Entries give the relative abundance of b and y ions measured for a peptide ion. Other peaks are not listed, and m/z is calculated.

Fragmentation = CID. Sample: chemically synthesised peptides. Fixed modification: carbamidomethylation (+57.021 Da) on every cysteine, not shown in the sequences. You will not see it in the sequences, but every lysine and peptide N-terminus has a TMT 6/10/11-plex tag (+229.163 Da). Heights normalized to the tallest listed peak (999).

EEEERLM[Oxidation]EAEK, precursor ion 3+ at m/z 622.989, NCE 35
(451.724 999) [b5^2]
(505.318 500) [y2]
(576.355 500) [y3]
(690.356 500) [y9^2]
(746.341 999) [b4]
(754.877 500) [y10^2]

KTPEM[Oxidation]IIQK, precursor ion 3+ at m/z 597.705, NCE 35
(376.276 666) [y1]
(457.789 999) [b4^2]
(504.334 999) [y2]
(531.307 666) [b5^2]
(587.428 666) [b1]
(617.418 666) [y3]
(644.391 666) [b7^2]
(785.529 666) [b3]

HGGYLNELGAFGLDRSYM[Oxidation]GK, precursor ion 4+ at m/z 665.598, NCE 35
(290.670 10) [y3^2]
(372.202 40) [y4^2]
(376.276 70) [y1]
(379.213 20) [b5^2]
(415.718 20) [y5^2]
(433.297 70) [y2]
(436.235 80) [b6^2]
(473.582 60) [y10^3]
(481.272 20) [b3]
(493.768 30) [y6^2]
(497.261 20) [y11^3]
(500.756 360) [b7^2]
(516.268 30) [y12^3]
(551.282 100) [y7^2]
(553.962 50) [y13^3]
(557.298 300) [b8^2]
(580.333 70) [y3]
(585.809 280) [b9^2]
(596.977 10) [y14^3]
(607.824 170) [y8^2]
(610.655 50) [b15^3]
(621.327 559) [b10^2]
(634.991 30) [y15^3]
(636.334 779) [y9^2]
(639.665 70) [b16^3]
(644.335 260) [b4]
(672.686 20) [y16^3]
(694.020 20) [b17^3]
(694.862 250) [b11^2]
(709.869 549) [y10^2]
(723.372 170) [b12^2]
(743.032 60) [b18^3]
(743.396 50) [y4]
(745.387 210) [y11^2]
(746.047 70) [y18^3]
(757.419 80) [b5]
(762.039 30) [b19^3]
(765.054 30) [y19^3]
(773.898 999) [y12^2]
(779.914 70) [b13^2]
(830.428 210) [y5]
(837.428 30) [b14^2]
(871.462 20) [b6]
(894.961 20) [y14^2]
(915.478 40) [b15^2]
(951.983 30) [y15^2]
(958.994 80) [b16^2]
(1000.505 20) [b7]
(1040.526 30) [b17^2]

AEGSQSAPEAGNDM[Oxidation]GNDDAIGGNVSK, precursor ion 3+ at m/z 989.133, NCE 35
(376.276 60) [y1]
(430.250 20) [b2]
(452.277 20) [y7^2]
(463.308 160) [y2]
(487.271 10) [b3]
(562.376 70) [y3]
(574.303 20) [b4]
(602.822 20) [y10^2]
(659.844 10) [y11^2]
(676.419 50) [y4]
(688.354 30) [y12^2]
(702.362 90) [b5]
(733.441 120) [y5]
(761.872 30) [y13^2]
(789.394 110) [b6]
(790.462 809) [y6]
(819.386 100) [y14^2]
(860.431 989) [b7]
(876.407 50) [y15^2]
(903.546 140) [y7]
(904.918 180) [y16^2]
(940.436 250) [y17^2]
(957.484 310) [b8]
(974.583 50) [y8]
(1004.958 10) [y18^2]
(1053.484 999) [y19^2]
(1086.526 180) [b9]
(1089.610 200) [y9]
(1132.519 80) [y21^2]
(1157.564 170) [b10]
(1196.548 10) [y22^2]
(1204.637 50) [y10]
(1214.585 30) [b11]
(1268.575 10) [y24^2]
(1318.680 40) [y11]
(1328.628 50) [b12]
(1375.702 20) [y12]
(1443.655 20) [b13]
(1522.737 10) [y13]
(1590.690 20) [b14]

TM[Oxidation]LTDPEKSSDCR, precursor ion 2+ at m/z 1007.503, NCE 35
(335.150 110) [y2]
(604.301 110) [y8^2]
(624.241 20) [y5]
(692.385 10) [b4]
(807.412 539) [b5]
(840.432 20) [b11^2]
(920.447 20) [b12^2]
(981.498 80) [y6]
(1033.507 30) [b7]
(1207.594 999) [y8]
(1322.621 20) [y9]
(1423.668 20) [y10]
(1679.856 100) [b11]

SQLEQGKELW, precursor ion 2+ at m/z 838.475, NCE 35
(317.202 60) [b1]
(445.261 140) [b2]
(558.345 120) [b3]
(559.806 20) [y7^2]
(615.366 290) [b7^2]
(679.888 949) [b8^2]
(680.377 400) [y9^2]
(687.387 280) [b4]
(736.430 999) [b9^2]
(804.482 60) [y4]
(815.446 330) [b5]
(861.503 190) [y5]
(872.468 40) [b6]
(989.562 180) [y6]
(1118.604 170) [y7]
(1229.725 10) [b7]
(1231.688 110) [y8]
(1358.768 10) [b8]
(1359.747 50) [y9]